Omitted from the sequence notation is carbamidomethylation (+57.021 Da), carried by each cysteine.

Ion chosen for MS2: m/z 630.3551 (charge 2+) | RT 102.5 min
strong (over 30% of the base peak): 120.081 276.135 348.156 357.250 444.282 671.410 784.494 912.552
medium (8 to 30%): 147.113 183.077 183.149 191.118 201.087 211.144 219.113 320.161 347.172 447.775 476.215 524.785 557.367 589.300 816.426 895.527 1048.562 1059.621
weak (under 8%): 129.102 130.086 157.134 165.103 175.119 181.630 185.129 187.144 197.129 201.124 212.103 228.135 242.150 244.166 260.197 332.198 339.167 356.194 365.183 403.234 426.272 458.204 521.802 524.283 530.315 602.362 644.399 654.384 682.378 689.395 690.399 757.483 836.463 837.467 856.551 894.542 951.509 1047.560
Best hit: [Acetyl]-SAFQINLSPLK
P(correct): 99%
Not ruled out: n/a
Modifications: acetylation on the N-terminus
Chemical formula: C58H94N14O17
Precursor error: +2.8 ppm
Explained intensity: 85%
Bond coverage: 9 of 10
Stretches of unproven order: S1-A2
Ion assignments: immonium F = 120.081, y1-H2O = 129.102, y1-NH3 = 130.086, y1 = 147.113, b2-H2O = 183.077, PL-CO internal = 183.149, AF-CO internal = 191.118, b2 = 201.087, LS internal = 201.124, PL internal = 211.144, AF internal = 219.113, IN internal = 228.135, QI internal = 242.150, y2 = 260.197, FQ internal = 276.135, a3 = 320.161, AFQ internal = 347.172, b3 = 348.156, QIN internal = 356.194, y3 = 357.250, y4-H2O = 426.272, y4 = 444.282, y8-H2O++ = 447.775, b4-H2O = 458.204, b4 = 476.215, y9-NH3++ = 521.802, y9++ = 530.315, y5 = 557.367, b5 = 589.300, y6-NH3 = 654.384, y6 = 671.410, y7 = 784.494, b7 = 816.426, y8-H2O = 894.542, y8-NH3 = 895.527, y8 = 912.552, y9 = 1059.621

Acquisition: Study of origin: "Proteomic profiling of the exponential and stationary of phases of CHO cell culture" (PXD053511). The sample material stems from Cricetulus griseus. Recorded for this sample: strain: CHO-K1GS (non-antibody producing); material: cell pellet; medium: CD FortiCHO with 4 mM L-glutamine; treatment: cycloheximide before harvest; dose: 100 µg/ml for 5 min; time: 96 h (exponential phase). The digest was prepared with trypsin. Tandem mass spectra were obtained on Orbitrap Eclipse by means of HCD fragmentation.